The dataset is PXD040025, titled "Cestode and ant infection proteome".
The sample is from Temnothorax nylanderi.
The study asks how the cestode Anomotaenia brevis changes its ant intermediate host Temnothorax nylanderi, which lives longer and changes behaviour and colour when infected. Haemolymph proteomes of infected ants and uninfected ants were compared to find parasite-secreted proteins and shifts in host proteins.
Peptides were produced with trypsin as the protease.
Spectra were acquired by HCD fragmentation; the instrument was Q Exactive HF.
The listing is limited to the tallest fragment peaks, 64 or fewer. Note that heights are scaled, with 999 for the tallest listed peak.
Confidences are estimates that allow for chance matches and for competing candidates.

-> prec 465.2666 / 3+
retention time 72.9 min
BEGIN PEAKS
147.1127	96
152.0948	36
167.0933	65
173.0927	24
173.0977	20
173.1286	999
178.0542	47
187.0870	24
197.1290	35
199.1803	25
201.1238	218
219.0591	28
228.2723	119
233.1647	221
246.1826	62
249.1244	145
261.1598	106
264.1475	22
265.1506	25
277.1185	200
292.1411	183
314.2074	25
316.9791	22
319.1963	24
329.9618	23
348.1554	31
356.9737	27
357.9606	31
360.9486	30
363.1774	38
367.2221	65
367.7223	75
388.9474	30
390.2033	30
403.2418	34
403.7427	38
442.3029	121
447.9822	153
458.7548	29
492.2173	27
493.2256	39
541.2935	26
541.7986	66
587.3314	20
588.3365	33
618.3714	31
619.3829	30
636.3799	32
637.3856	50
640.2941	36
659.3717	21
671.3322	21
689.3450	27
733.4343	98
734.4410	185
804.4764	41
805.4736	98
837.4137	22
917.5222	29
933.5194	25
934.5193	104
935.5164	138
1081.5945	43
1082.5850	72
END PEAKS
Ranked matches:
1) SLIFEAPH(cam)PVVK	90%
Chemical formula: C66H104N16O17
Calculated monoisotopic mass: 1392.7765 Da
Mass error: +1.0 ppm
Intensity explained: 41%
Backbone bonds with an ion: 10 of 11
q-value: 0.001
Precursor neutral mass: 1392.778 Da
Residues whose order the peaks leave open: S1-L2
Matched peaks: y_1 (147.1127), y_2 (246.1826), y_3++ (173.1286), y_4 (442.3029), y_5 (636.3799), y_6 (733.4343), y_6++ (367.2221), y_7 (804.4764), y_8 (933.5194), b_2 (201.1238), b_3 (314.2074), y_8-NH3++ (458.7548), y_10-H2O++ (588.3365), internal FEA (348.1554), internal APH(cam) (363.1774), internal IFE (390.2033), internal EAPH(cam) (492.2173), internal PH(cam)PVV (587.3314)